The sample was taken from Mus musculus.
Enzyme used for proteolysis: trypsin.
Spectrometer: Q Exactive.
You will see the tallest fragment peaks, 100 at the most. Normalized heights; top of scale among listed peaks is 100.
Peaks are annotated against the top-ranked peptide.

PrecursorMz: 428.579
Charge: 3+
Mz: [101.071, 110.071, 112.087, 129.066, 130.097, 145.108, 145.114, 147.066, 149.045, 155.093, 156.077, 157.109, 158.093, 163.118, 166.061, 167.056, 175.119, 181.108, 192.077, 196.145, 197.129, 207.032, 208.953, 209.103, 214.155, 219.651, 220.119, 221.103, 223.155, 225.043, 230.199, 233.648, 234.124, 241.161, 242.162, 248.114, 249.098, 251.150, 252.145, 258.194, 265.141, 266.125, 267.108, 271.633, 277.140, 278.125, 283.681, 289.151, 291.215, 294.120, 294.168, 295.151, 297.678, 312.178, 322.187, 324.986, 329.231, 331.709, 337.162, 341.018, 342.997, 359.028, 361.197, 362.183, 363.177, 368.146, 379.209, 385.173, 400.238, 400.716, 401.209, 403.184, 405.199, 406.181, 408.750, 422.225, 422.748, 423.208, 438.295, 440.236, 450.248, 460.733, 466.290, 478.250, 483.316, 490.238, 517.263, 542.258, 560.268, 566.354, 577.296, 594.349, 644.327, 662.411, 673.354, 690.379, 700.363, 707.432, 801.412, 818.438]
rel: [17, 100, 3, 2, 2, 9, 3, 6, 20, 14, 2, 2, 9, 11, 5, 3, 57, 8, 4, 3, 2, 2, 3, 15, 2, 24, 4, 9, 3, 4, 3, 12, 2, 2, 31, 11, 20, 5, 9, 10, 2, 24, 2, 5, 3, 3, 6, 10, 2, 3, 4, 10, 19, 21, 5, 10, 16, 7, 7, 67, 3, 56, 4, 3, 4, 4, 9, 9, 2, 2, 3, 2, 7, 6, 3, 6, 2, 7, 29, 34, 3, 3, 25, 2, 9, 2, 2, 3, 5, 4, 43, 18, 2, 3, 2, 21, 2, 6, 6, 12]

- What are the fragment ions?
  175.119 -> y1 +R, 312.178 -> y2 +H, 440.236 -> y3 +Q, 577.296 -> y4 +H, 289.151 -> y4++, 690.379 -> y5 +L, 818.438 -> y6 +Q, 478.250 -> y7++ +H, 258.194 -> b1 +(itraq4)-I, 329.231 -> b2 +A, 466.290 -> b3 +H, 233.648 -> b3++, 594.349 -> b4 +Q, 297.678 -> b4++, 707.432 -> b5 +L, 422.748 -> b6++ +H, 157.109 -> y1-H2O, 158.093 -> y1-NH3, 294.168 -> y2-H2O, 295.151 -> y2-NH3, 422.225 -> y3-H2O, 423.208 -> y3-NH3, 560.268 -> y4-NH3, 673.354 -> y5-NH3, 801.412 -> y6-NH3, 401.209 -> y6-NH3++, 230.199 -> a1, 438.295 -> a3, 566.354 -> a4, 181.108 -> int(AH-CO), 209.103 -> int(AH), 223.155 -> int(LH-CO), 251.150 -> int(LH), 266.125 -> int(HQ), 337.162 -> int(AHQ), 379.209 -> int(HQL), 403.184 -> int(HQH), 450.248 -> int(AHQL), 101.071 -> Q immonium, 110.071 -> H immonium, 112.087 -> R-NH3 immonium, 145.108 -> tag ion

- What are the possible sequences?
  (itraq4)-IAHQLHQHR [99%]

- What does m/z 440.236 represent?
  m/z 440.236: y3, the last 3 residues (QHR), charge 1+.

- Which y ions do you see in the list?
  y1, y2, y3, y4, y5, y6 and y7.

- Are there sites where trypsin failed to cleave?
  Missed sites: 0.